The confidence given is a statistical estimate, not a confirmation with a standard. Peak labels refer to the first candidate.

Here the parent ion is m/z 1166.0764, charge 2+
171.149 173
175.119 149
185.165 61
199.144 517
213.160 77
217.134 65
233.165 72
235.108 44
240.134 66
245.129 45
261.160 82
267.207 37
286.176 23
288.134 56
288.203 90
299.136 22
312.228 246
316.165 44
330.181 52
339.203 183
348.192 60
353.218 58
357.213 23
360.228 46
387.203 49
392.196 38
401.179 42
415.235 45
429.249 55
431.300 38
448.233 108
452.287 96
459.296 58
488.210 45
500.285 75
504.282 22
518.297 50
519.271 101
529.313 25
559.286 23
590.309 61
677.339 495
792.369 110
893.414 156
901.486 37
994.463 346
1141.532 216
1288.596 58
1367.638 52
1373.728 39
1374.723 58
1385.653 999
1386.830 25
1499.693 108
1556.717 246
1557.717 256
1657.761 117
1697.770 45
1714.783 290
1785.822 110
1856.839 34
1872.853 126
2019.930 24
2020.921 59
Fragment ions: {"175.119": "y1 +R", "288.203": "y2 +L", "448.233": "y3 +C[+57.0215]", "519.271": "y4 +A", "590.309": "y5 +A", "677.339": "y6 +S", "792.369": "y7 +D", "893.414": "y8 +T", "994.463": "y9 +T", "1141.532": "y10 +F", "1288.596": "y11 +F", "1385.653": "y12 +P", "1499.693": "y13 +N", "1556.717": "y14 +G", "1657.761": "y15 +T", "1714.783": "y16 +G", "1785.822": "y17 +A", "1872.853": "y18 +S", "2019.930": "y19 +F", "199.144": "b2 +VV", "312.228": "b3 +I", "459.296": "b4 +F", "1367.638": "y12-H2O", "1697.770": "y16-NH3", "171.149": "a2", "431.300": "a4", "185.165": "int. VI-CO", "213.160": "int. VI", "217.134": "int. PF-CO", "233.165": "int. IF-CO", "235.108": "int. FS", "245.129": "int. PF", "261.160": "int. IF", "330.181": "int. IFS-H2O", "348.192": "int. IFS", "360.228": "int. VIF", "392.196": "int. PFF", "1557.717": "y14 isotope"}
Leading candidate: VVIFSAGTGNPFFTTDSAAC[+57.0215]LR (near certain)
Modified residues: carbamidomethylation on C20; Monoisotopic mass: 2330.1365 Da; Error: +0.7 ppm; Share of listed intensity explained: 82%; Bonds covered: 20 of 21; Protein: Uridylate kinase (pyrH, B6EK55); Location: 131-152; Measured neutral mass: 2330.138 Da; Residues whose order the peaks leave open: none

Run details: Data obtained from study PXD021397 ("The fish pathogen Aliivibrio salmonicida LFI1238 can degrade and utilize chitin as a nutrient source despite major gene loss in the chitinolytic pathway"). The sample analysed here came from Aliivibrio salmonicida LFI1238. Digestion of the proteins employed trypsin. Run on Q Exactive, fragmented with HCD.